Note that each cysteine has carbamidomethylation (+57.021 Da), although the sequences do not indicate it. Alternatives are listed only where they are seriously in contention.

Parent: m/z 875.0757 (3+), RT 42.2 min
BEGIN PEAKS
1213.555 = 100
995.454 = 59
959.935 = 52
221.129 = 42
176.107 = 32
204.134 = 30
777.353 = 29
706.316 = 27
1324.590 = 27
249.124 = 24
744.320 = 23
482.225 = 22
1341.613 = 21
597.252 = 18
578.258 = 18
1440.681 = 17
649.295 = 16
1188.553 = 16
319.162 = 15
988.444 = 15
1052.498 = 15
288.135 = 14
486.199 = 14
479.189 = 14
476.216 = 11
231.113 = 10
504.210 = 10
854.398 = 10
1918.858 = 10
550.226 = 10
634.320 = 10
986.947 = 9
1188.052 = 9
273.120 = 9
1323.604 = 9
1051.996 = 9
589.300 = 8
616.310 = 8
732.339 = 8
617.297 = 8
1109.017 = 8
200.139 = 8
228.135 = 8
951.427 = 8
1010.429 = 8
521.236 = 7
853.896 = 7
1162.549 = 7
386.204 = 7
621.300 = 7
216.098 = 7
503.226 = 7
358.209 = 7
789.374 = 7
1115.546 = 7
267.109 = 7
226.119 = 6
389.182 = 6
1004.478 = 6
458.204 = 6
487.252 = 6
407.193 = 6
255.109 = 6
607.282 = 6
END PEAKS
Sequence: FTGTNIAPDEHVQPQLMFDYDGK (prob. 0.99)
PTMs: none | Error: -0.3 ppm | Explained intensity: 82% | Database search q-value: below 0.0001 | Observed mass: 2622.205 Da | Order not fixed by the main ion series: F1-T2, G3-T4, P8-D9, P14-Q15, L16-M17, G22-K23
Assignments: y10 (1213.555), y17(2+) (995.454), y16(2+) (959.935), a2 (221.129), y2 (204.134), internal-PDEHVQ (706.316), y11-NH3 (1324.590), b2 (249.124), y6 (744.320), y4 (482.225), y11 (1341.613), y5 (597.252), internal-PDEHV (578.258), y12 (1440.681), y21(2+)+i (1188.553), y3 (319.162), y8 (988.444), y18(2+)+i (1052.498), b3-H2O (288.135), internal-PDEH (479.189), b2-H2O (231.113), b5-NH3 (504.210), y14(2+)+i (854.398), y16 (1918.858), b6 (634.320), y17-NH3(2+) (986.947), y21(2+) (1188.052), internal-GTN (273.120), y11-H2O (1323.604), y18(2+) (1051.996), b6-H2O (616.310), internal-PQLMFD (732.339), b6-NH3 (617.297), y19(2+) (1109.017), internal-NI-CO (200.139), internal-NI (228.135), y16-NH3(2+) (951.427), b5 (521.236), y14(2+) (853.896), internal-GTNI (386.204), internal-TN (216.098), b5-H2O (503.226), y13(2+) (789.374), internal-EH (267.109), internal-QP (226.119), b4-H2O (389.182), b4 (407.193), internal-GTN-H2O (255.109), y10(2+) (607.282)

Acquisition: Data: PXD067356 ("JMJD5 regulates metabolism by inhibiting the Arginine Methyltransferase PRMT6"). Species listed for the study: Homo sapiens and Mus musculus. Recorded for this sample: genotype: JMJD5 catalytically dead mutant. Protease for the digest: trypsin. MS/MS on Orbitrap Fusion Lumos, fragmentation by HCD.